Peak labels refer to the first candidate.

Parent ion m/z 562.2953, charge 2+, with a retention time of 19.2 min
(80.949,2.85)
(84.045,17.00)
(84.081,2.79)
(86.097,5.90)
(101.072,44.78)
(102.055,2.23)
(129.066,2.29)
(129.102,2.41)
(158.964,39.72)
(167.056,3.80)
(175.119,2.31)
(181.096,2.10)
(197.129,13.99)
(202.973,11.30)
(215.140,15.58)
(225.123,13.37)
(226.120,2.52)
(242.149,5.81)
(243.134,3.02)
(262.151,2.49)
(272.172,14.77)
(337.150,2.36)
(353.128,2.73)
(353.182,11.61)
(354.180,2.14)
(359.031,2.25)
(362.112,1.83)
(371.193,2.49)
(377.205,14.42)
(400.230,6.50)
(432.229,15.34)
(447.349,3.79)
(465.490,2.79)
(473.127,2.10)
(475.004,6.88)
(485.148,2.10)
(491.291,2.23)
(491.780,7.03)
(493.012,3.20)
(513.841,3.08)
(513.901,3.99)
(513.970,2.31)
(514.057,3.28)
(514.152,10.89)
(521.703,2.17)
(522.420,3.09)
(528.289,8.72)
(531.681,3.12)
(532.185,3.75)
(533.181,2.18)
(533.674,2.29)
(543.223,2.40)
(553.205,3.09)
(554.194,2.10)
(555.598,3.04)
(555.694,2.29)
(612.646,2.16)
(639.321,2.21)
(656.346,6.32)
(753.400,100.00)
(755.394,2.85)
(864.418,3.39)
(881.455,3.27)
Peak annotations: 175.119 y1 +R, 272.172 y2 +P, 400.230 y3 +Q, 528.289 y4 +Q, 656.346 y5 +Q, 753.400 y6 +P, 377.205 y6^2, 881.455 y7 +Q, 243.134 b2 +EL, 371.193 b3 +Q, 639.321 y5-NH3, 225.123 b2-H2O, 353.182 b3-H2O, 102.055 a1, 215.140 a2, 226.120 int QP, 242.149 int LQ, 354.180 int QPQ, 84.045 Imm-E-H2O, 86.097 Imm-L/I, 101.072 Imm-Q
Proposed sequence: ELQPQQQPR (prob. 99%)
PTMs: none
Formula: C47H78N16O16
Monoisotopic mass: 1122.5782 Da
Backbone bonds with an ion: 7 of 8
From protein: Afadin (AFDN, P55196)
Residues: 1480-1488
Organism: Homo sapiens
Measured neutral mass: 1122.576 Da
Stretches of unproven order: E1-L2

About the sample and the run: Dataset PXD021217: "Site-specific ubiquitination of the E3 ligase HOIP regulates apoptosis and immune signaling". The sample is from Homo sapiens. Recorded for this sample: strain: HEK293T; material: cells; extract: GST-linear TUBE pulldown, in-gel tryptic digest. The digestion used trypsin. The peptide ions were fragmented by HCD; the mass spectrometer was Q Exactive.